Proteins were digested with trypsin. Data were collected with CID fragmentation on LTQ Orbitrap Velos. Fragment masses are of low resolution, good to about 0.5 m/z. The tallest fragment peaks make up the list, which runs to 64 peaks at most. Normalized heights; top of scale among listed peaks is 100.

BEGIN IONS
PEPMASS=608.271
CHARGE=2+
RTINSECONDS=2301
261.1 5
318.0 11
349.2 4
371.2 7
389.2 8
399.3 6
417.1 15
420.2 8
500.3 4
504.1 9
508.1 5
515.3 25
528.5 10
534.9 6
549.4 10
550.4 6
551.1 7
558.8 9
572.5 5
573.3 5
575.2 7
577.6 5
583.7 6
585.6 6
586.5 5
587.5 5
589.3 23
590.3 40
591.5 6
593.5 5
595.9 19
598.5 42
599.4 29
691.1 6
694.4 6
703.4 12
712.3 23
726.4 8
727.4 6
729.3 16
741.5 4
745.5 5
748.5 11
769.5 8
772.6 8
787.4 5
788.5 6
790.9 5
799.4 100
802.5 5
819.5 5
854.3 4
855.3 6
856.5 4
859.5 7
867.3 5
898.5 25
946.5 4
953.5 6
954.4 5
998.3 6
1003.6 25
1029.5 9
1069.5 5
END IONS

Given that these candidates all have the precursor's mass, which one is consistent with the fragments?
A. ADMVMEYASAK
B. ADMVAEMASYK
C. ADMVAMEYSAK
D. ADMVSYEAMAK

Candidate D. Matched b and y ion counts: 9 for A, 11 for B, 10 for C and 15 for D.

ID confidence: secure
Peaks accounted for: b3 (318.0), y3 (349.2), a4 (389.2), b4-18 (399.3), b4 (417.1), y4 (420.2), b5 (504.1), y9^2 (515.3), y5 (549.4), y6-18 (694.4), y6 (712.3), y7 (799.4), b8 (867.3), y8 (898.5), b9 (998.3), y9 (1029.5), b10 (1069.5)